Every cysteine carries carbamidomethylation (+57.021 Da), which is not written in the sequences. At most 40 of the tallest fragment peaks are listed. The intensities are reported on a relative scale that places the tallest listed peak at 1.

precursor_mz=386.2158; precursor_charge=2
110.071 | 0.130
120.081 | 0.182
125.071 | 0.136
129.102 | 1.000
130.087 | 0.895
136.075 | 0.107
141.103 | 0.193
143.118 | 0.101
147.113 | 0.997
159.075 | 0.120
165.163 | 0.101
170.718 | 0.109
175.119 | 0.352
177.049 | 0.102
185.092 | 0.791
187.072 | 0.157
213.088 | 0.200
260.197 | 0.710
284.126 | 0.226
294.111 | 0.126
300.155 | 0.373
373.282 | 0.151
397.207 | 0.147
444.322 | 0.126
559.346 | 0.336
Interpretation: DPDAILK
Probability correct: 99%
Alternative assignments: none
PTMs: none
Elemental formula: C34H58N8O12
Mass error: -0.5 ppm
Intensity explained: 78%
Measured neutral mass: 770.417 Da
Order not shown by the fragments: D1-P2
Ions assigned: {"129.10": "y1-18", "130.09": "y1-17", "147.11": "y1", "185.09": "a2", "187.07": "internal-DA", "213.09": "b2", "260.20": "y2", "284.13": "internal-PDA", "300.16": "internal-DAI", "373.28": "y3", "397.21": "internal-PDAI", "444.32": "y4", "559.35": "y5"}

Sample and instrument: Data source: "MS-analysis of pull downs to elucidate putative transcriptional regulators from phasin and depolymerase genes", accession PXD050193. Sample: Cupriavidus necator H16. Conditions of this sample: strain: Re2058/pCB113 (derived from H16); material: promoter pull-down eluate from crude protein extract; medium: mineral salts medium with canola oil and urea; treatment: promoter DNA pull-down. Proteins were digested with trypsin. The peptides were measured on Q Exactive HF. Where isotope peaks gave a fragment's charge, it was converted to its singly charged m/z.